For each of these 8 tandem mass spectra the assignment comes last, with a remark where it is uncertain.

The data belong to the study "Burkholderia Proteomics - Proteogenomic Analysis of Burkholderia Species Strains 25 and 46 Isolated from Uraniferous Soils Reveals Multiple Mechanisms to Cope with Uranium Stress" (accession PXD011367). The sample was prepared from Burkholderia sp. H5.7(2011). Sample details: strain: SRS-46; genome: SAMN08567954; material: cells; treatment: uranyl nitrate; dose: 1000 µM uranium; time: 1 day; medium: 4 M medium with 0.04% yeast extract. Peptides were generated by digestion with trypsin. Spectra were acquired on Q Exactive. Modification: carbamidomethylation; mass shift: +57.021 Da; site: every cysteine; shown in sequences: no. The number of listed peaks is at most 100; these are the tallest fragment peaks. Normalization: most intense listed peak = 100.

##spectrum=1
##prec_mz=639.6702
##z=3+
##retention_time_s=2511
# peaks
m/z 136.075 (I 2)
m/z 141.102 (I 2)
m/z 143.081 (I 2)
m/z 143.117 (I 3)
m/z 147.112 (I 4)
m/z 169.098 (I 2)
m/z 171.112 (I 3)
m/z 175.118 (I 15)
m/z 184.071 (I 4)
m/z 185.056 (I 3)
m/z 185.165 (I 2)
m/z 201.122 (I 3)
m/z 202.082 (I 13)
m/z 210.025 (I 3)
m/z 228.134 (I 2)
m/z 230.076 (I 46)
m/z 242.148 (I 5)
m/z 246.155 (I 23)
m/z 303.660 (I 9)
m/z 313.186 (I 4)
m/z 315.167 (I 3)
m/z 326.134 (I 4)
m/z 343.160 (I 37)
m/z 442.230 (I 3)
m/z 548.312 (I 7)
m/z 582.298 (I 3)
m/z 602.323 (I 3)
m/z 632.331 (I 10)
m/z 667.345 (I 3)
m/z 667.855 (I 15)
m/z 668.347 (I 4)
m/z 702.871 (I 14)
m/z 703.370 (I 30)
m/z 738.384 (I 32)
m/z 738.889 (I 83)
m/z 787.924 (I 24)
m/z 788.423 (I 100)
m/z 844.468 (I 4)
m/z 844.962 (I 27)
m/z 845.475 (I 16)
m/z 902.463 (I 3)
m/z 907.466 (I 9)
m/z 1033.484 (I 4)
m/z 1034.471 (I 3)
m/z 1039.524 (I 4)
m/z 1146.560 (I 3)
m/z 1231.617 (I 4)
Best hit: NDIVAAAVLSGNRNFEAR
Reliability: 45%
Lower-ranked matches: NDLVAAAVLSGNRNFEAR [45%]
The I/L forms fit the peaks equally well.
Fragment assignments (first sequence): 230.08 is b2; 343.16 is b3; 738.38 is y14²⁺; 787.92 is y15²⁺; 246.16 is y2; 175.12 is y1; 702.87 is y13²⁺; 202.08 is a2; 242.15 is VAA internal; 313.19 is VAAA internal; 326.13 is b3-NH3; 1033.48 is y9-NH3; 844.47 is y16²⁺; 315.17 is a3; 582.30 is y10²⁺; 667.35 is y12²⁺; 1146.56 is y10-NH3; 442.23 is b4

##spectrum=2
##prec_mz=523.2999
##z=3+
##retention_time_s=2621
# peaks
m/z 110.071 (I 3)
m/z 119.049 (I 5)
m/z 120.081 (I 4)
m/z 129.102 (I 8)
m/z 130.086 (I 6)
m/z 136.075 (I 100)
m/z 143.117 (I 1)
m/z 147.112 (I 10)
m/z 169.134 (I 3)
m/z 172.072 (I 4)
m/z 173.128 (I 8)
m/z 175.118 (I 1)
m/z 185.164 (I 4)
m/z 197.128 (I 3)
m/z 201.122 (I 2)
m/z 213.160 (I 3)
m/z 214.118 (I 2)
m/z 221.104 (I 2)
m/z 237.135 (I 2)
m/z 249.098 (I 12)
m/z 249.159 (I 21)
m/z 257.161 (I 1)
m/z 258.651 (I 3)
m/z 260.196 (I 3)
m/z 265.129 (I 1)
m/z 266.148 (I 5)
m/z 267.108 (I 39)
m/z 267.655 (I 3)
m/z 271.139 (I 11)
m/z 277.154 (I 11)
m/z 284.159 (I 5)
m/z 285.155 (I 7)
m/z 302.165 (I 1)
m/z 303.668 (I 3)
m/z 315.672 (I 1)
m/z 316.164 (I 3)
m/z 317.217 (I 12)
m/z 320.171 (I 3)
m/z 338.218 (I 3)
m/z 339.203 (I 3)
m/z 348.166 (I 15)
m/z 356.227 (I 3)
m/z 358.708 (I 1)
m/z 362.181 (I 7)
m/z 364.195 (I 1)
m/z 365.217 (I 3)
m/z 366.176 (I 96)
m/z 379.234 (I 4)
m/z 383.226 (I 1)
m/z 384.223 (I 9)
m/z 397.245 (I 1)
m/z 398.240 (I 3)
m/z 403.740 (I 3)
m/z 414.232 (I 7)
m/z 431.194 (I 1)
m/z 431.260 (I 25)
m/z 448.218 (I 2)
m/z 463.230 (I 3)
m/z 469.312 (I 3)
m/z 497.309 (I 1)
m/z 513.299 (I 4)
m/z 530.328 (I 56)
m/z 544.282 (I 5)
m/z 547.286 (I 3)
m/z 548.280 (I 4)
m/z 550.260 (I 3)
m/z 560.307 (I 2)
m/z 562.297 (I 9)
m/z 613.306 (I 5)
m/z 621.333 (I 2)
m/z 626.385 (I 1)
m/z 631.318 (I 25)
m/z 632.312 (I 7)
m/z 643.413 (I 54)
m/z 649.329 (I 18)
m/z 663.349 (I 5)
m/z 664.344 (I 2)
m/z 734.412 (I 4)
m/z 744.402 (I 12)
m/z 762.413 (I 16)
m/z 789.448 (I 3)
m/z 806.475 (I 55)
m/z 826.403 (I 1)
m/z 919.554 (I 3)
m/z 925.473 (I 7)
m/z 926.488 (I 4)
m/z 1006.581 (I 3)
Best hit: EHVPVSIYLVNGIK
Reliability: 99%
Intensity explained: 88%
Fragment assignments: 136.08 is immonium Y; 366.18 is b3; 530.33 is y5; 806.48 is y7; 643.41 is y6; 267.11 is b2; 431.26 is y4; 631.32 is b6-H2O; 249.16 is IY-CO internal; 649.33 is b6; 762.41 is b7; 348.17 is b3-H2O; 249.10 is b2-H2O; 317.22 is y3; 744.40 is b7-H2O; 277.15 is IY internal; 271.14 is VNG internal; 147.11 is y1; 562.30 is b5; 384.22 is LVNG internal; 173.13 is SI-CO internal; 129.10 is y1-H2O; 925.47 is b8; 285.16 is NGI internal; 414.23 is y4-NH3; 130.09 is y1-NH3; 544.28 is b5-H2O; 266.15 is PVS-H2O internal; 284.16 is PVS internal; 185.16 is LV-CO internal; 172.07 is NG internal; 513.30 is y5-NH3; 316.16 is b6-H2O²⁺; 789.45 is y7-NH3; 403.74 is y7²⁺; 919.55 is y8; 197.13 is VP internal; 463.23 is b4; 169.13 is VP-CO internal; 260.20 is y2; 110.07 is immonium H; 1006.58 is y9; 213.16 is LV internal; 214.12 is VN internal; 621.33 is a6; 237.14 is HV internal; 201.12 is SI internal; 560.31 is b10-H2O²⁺; 397.25 is PVSI internal; 383.23 is VPVS internal; 626.39 is y6-NH3

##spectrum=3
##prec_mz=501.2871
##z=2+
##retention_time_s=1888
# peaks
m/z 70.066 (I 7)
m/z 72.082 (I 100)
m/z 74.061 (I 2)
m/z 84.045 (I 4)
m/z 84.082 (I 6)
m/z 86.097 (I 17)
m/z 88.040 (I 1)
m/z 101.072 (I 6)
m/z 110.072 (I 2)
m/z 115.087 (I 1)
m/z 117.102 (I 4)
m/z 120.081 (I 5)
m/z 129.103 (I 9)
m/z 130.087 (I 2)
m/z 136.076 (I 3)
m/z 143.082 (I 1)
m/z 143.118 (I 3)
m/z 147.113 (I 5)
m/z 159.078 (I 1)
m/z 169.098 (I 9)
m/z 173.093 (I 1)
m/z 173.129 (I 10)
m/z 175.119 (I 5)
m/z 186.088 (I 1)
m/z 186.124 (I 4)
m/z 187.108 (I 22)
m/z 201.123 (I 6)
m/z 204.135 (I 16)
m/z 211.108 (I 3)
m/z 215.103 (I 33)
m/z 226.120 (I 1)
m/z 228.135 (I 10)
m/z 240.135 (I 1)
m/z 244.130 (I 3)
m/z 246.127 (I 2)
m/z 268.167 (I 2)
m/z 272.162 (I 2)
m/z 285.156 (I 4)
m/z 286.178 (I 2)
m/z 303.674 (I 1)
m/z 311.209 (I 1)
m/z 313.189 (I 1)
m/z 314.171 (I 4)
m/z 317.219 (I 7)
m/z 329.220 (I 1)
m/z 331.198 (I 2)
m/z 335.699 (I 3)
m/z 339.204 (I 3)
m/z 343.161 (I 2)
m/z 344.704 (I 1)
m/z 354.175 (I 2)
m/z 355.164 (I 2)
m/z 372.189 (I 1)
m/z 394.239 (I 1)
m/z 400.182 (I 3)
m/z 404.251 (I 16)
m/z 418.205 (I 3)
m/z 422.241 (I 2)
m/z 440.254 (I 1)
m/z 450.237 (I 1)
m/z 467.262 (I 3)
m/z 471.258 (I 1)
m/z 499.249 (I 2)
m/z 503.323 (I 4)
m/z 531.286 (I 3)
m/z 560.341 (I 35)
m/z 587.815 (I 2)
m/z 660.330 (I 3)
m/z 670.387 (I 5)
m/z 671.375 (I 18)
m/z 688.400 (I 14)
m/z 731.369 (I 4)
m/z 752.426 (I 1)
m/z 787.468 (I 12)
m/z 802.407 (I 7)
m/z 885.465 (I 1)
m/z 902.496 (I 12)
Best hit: VDVQGVSIGK
Reliability: 99%
Intensity explained: 81%
Fragment assignments: 72.08 is immonium V; 560.34 is y6; 215.10 is b2; 187.11 is a2; 671.38 is y7-NH3; 86.10 is immonium L/I; 404.25 is y4; 204.14 is y2; 688.40 is y7; 787.47 is y8; 902.50 is y9; 173.13 is SI-CO internal; 228.14 is VQ internal; 129.10 is y1-H2O; 317.22 is y3; 201.12 is SI internal; 84.08 is immonium K-NH3; 101.07 is immonium Q; 670.39 is y7-H2O; 147.11 is y1; 314.17 is b3; 285.16 is VQG internal; 84.05 is immonium Q-NH3; 186.12 is y2-H2O; 503.32 is y5; 244.13 is GVS internal; 335.70 is y7-H2O²⁺; 400.18 is DVQG internal; 130.09 is y1-NH3; 499.25 is b5; 343.16 is DVQ internal; 272.16 is y6-NH3²⁺; 286.18 is a3; 471.26 is a5; 885.47 is y9-NH3; 226.12 is GVS-H2O internal; 88.04 is immonium D; 344.70 is y7²⁺; 372.19 is QGVS internal; 394.24 is y8²⁺; 186.09 is QG internal

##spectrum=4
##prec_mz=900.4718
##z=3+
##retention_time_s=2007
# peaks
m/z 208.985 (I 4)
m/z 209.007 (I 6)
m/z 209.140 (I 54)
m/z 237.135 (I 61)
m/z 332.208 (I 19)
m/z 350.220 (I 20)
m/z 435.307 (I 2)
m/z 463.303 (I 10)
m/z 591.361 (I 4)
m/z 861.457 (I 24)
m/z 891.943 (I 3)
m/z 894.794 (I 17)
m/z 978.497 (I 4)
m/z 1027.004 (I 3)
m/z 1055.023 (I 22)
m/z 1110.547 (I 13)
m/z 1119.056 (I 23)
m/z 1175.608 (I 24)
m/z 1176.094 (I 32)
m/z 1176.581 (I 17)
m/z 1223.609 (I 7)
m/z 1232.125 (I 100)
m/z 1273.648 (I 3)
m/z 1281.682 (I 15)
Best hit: HVLIQGNTDERGTSEYNLALGQKR
Reliability: 90%
Intensity explained: 86%
Fragment assignments: 1232.13 is y22²⁺; 237.14 is b2; 209.14 is a2; 861.46 is y15²⁺; 1175.61 is y21²⁺; 1119.06 is y20²⁺; 1055.02 is y19²⁺; 350.22 is b3; 332.21 is b3-H2O; 894.79 is parent-NH3³⁺; 1281.68 is y23²⁺; 1110.55 is y20-NH3²⁺; 463.30 is b4; 1223.61 is y22-NH3²⁺; 591.36 is b5; 978.50 is b9; 435.31 is a4

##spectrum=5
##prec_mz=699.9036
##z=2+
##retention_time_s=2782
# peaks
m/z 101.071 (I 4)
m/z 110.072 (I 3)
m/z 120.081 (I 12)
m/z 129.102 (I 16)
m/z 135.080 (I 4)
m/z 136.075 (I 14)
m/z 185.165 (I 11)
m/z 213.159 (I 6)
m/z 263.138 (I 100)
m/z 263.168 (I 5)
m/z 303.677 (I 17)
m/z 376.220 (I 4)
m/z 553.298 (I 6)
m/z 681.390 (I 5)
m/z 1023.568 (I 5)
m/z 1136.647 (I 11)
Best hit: YVLAHLDELVVK
Reliability: 60%
Lower-ranked matches: none of these [40%]
Fragment assignments: 263.14 is b2; 129.10 is y1-H2O; 136.08 is immonium Y; 185.17 is VL-CO internal; 1136.65 is y10; 213.16 is VL internal; 1023.57 is y9; 376.22 is b3; 110.07 is immonium H

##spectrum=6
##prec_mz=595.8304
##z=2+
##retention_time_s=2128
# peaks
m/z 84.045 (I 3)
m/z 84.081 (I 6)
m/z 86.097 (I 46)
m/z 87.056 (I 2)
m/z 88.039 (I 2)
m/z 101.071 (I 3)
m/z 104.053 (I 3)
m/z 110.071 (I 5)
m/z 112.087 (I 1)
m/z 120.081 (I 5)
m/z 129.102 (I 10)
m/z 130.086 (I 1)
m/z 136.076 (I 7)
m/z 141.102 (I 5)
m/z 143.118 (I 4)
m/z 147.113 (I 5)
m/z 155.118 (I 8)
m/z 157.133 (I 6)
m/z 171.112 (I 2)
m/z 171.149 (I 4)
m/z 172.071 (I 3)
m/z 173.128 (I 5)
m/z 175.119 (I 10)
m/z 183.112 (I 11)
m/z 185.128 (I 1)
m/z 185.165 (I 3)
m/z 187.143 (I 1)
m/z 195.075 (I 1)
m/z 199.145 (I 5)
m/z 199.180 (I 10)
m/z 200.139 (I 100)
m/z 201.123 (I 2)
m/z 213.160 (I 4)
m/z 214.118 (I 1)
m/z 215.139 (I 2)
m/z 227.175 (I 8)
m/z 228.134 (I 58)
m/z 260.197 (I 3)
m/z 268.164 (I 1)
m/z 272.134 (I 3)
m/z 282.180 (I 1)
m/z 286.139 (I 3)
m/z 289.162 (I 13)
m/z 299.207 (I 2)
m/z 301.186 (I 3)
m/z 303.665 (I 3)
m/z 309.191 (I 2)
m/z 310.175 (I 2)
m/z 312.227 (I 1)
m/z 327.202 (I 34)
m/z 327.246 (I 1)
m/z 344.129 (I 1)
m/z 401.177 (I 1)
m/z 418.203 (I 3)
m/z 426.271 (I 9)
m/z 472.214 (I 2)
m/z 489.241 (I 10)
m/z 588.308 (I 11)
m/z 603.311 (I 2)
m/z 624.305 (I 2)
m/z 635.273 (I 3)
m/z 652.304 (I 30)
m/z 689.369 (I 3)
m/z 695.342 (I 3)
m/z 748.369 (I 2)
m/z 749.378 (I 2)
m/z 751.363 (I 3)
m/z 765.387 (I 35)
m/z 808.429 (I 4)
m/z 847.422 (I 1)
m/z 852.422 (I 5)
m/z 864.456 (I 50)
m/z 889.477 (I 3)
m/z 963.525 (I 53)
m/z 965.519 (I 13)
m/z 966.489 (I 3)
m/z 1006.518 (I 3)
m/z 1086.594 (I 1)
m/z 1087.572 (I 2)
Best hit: NIVVIYAENR
Reliability: 99%
Intensity explained: 73%
Fragment assignments: 200.14 is a2; 228.13 is b2; 963.53 is y8; 864.46 is y7; 86.10 is immonium L/I; 765.39 is y6; 327.20 is b3; 652.30 is y5; 289.16 is y2; 175.12 is y1; 489.24 is y4; 426.27 is b4; 136.08 is immonium Y; 199.15 is VV internal; 171.15 is VV-CO internal; 213.16 is IV internal; 272.13 is y2-NH3; 185.17 is IV-CO internal; 84.05 is immonium E-H2O; 418.20 is y3; 635.27 is y5-NH3; 309.19 is b3-H2O; 299.21 is a3; 472.21 is y4-NH3; 87.06 is a1; 748.37 is y6-NH3; 310.18 is b3-NH3; 312.23 is IVV internal; 847.42 is y7-NH3; 112.09 is immonium R-NH3; 401.18 is y3-NH3
Probably co-isolated: GDIVLAGTAYGR [z=2] - 286.14 is b3; 624.31 is y6; 695.34 is y7; 808.43 is y8

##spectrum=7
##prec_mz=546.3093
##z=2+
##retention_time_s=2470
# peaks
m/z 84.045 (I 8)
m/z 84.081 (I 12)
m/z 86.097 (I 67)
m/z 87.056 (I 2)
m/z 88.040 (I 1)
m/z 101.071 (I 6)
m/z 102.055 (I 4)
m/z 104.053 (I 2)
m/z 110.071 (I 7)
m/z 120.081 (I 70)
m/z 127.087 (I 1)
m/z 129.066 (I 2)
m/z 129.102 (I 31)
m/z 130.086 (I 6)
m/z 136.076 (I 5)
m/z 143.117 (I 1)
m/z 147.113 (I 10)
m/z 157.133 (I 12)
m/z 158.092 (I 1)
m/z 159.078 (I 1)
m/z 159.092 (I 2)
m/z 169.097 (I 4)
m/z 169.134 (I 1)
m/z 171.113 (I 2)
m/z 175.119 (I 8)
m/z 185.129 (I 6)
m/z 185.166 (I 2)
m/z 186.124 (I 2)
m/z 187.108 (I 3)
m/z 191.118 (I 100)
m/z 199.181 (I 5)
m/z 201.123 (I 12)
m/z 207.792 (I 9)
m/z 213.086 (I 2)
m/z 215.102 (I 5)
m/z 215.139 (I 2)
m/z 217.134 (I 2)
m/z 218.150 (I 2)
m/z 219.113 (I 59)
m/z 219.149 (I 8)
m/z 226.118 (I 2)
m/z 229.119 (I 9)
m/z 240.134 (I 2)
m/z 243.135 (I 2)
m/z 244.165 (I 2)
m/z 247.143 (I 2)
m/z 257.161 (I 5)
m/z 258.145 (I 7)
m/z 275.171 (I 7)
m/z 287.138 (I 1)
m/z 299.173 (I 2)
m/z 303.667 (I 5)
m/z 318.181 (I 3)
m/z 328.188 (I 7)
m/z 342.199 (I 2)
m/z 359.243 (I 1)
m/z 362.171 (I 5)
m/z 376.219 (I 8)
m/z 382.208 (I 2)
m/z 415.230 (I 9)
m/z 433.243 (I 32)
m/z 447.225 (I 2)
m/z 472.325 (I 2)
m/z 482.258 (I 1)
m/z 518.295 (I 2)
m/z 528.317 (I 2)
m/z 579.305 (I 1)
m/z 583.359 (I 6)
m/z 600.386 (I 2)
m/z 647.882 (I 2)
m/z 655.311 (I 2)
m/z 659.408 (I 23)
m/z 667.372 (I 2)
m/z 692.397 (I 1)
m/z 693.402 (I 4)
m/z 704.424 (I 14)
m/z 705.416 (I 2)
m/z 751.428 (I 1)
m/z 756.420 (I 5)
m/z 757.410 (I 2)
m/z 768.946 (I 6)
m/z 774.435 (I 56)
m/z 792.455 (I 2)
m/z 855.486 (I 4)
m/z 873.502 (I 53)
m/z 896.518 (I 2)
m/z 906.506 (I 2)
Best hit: AFVDLLGTQK
Reliability: 99%
Intensity explained: 80%
Fragment assignments: 191.12 is a2; 120.08 is immonium F; 86.10 is immonium L/I; 219.11 is b2; 774.44 is y7; 873.50 is y8; 433.24 is y4; 129.10 is y1-H2O; 659.41 is y6; 84.08 is immonium K-NH3; 201.12 is DL-CO internal; 147.11 is y1; 415.23 is y4-H2O; 229.12 is DL internal; 219.15 is FV-CO internal; 84.05 is immonium Q-NH3; 376.22 is y3; 275.17 is y2; 328.19 is VDL internal; 258.15 is y2-NH3; 130.09 is y1-NH3; 101.07 is immonium Q; 362.17 is FVD internal; 257.16 is y2-H2O; 756.42 is y7-H2O; 215.10 is VD internal; 855.49 is y8-H2O; 187.11 is VD-CO internal; 318.18 is b3; 171.11 is LG internal; 247.14 is FV internal; 757.41 is y7-NH3; 342.20 is DLL internal; 528.32 is y5-H2O; 143.12 is LG-CO internal; 159.08 is GT internal; 88.04 is immonium D

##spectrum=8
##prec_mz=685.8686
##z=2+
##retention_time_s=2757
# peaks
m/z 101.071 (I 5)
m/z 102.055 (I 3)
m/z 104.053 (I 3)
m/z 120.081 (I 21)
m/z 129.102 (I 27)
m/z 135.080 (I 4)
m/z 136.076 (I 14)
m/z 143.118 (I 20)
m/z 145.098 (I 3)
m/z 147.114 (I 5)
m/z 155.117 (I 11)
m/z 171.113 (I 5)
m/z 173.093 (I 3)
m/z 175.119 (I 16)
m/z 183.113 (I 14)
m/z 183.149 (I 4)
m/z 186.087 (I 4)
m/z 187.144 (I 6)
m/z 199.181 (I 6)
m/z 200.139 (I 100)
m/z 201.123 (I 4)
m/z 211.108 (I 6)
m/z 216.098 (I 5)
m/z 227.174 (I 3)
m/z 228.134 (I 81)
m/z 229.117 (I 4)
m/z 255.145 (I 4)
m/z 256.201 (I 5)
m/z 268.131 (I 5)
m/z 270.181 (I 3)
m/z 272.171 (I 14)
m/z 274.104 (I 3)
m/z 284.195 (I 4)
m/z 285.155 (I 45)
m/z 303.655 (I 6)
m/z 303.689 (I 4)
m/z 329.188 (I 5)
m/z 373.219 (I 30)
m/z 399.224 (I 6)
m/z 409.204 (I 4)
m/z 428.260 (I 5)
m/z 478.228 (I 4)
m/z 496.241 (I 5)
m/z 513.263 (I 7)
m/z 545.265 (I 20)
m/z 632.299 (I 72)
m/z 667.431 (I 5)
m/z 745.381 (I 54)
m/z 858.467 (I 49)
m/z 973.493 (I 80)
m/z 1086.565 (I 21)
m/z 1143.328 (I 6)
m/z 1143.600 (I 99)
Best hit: NLGLDLLSGDTPR
Reliability: 99%
Intensity explained: 80%
Fragment assignments: 200.14 is a2; 1143.60 is y11; 228.13 is b2; 973.49 is y9; 632.30 is y6; 745.38 is y7; 858.47 is y8; 285.16 is b3; 373.22 is y3; 545.27 is y5; 143.12 is LG-CO internal; 175.12 is y1; 272.17 is y2; 183.11 is LS-H2O internal; 513.26 is b5; 211.11 is b2-NH3; 399.22 is LGLD internal; 199.18 is LL-CO internal; 171.11 is LG internal; 496.24 is b5-NH3; 268.13 is b3-NH3; 201.12 is LS internal; 284.20 is LGL internal; 255.15 is y2-NH3; 229.12 is LD internal; 227.17 is LL internal; 274.10 is GDT internal